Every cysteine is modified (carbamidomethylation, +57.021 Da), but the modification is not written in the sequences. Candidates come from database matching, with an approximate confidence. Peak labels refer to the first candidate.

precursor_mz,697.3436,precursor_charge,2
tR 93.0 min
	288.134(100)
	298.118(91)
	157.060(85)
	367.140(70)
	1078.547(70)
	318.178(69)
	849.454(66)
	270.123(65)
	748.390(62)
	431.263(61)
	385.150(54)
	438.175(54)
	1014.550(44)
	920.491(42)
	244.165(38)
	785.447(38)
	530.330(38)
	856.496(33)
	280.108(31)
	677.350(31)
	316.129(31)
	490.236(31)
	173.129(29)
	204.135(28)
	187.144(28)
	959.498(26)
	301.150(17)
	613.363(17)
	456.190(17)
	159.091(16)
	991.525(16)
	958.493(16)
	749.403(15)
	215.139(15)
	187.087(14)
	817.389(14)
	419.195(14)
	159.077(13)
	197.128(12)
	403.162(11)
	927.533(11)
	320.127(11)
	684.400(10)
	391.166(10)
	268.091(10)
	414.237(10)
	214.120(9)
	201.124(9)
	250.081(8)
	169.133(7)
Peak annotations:
m/z 204.135: y_2 +GK
m/z 318.178: y_3 +N
m/z 431.263: y_4 +I
m/z 530.330: y_5 +V
m/z 849.454: y_8 +TAM(ox)
m/z 920.491: y_9 +A
m/z 991.525: y_10 +A
m/z 316.129: b_2 +EW
m/z 403.162: b_3 +S
m/z 301.150: y_3-NH3
m/z 414.237: y_4-NH3
m/z 856.496: y_9-CH4SO
m/z 927.533: y_10-CH4SO
m/z 298.118: b_2-H2O
m/z 385.150: b_3-H2O
m/z 456.190: b_4-H2O
m/z 288.134: a_2
m/z 159.077: int(SA)
m/z 320.127: int(TAM(ox))
m/z 391.166: int(ATAM(ox))
m/z 419.195: int(TAM(ox)V)
m/z 159.091: imm W
Candidate: EWSAATAM(ox)VINGK
Conf.: 99%
Modifications: oxidation on M8
Molecular formula: C60H96N16O20S
Calculated mass: 1392.6708 Da
Precursor mass error: +1.4 ppm
Intensity explained: 47%
Backbone bonds with an ion: 8 of 12
Source protein: Probable sugar-binding periplasmic protein (PA3190, Q9HZ48)
Residues: 247-259
Taxon: Pseudomonas aeruginosa
Residues the ladder does not order: E1-W2, T6-M8, G12-K13

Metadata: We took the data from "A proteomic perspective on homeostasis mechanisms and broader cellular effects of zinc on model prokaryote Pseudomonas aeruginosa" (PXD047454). This sample is of Pseudomonas aeruginosa PAO1 origin. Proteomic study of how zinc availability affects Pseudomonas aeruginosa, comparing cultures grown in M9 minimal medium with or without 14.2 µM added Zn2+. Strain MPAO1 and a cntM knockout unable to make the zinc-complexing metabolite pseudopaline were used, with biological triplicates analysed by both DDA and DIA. Conditions of this sample: material: cells; medium: M9 minimal medium; time: 16 h (mid-log phase). The proteins underwent trypsin digestion. Recorded on Q Exactive.